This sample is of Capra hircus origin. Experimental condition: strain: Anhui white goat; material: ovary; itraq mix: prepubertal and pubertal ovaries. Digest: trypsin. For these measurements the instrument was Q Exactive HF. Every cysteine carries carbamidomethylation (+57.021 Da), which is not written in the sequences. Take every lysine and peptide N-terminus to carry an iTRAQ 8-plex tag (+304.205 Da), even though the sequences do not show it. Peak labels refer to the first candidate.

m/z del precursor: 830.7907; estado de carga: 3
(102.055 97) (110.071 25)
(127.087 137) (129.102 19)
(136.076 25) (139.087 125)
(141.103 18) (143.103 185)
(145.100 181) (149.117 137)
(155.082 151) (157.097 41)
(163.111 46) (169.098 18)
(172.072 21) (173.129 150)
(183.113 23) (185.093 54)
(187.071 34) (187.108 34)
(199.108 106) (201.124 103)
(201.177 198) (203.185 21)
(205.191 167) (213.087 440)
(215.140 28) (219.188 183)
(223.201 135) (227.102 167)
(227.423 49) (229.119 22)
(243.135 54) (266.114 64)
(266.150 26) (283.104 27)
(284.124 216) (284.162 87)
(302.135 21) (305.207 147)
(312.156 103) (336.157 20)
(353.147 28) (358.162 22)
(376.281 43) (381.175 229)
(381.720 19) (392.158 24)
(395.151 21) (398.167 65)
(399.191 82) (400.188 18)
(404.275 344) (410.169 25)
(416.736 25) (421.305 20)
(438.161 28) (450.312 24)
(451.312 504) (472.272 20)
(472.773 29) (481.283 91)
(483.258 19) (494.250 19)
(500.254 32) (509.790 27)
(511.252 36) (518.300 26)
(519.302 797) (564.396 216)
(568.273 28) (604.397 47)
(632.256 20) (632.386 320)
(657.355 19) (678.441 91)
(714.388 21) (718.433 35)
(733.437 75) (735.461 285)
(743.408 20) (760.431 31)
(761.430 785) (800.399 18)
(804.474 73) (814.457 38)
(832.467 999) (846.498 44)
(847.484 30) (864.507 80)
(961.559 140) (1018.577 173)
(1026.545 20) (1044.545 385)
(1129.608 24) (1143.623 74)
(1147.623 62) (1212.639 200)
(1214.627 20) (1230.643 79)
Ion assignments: none
Peptide call: none found
Observed mass: 2489.350 Da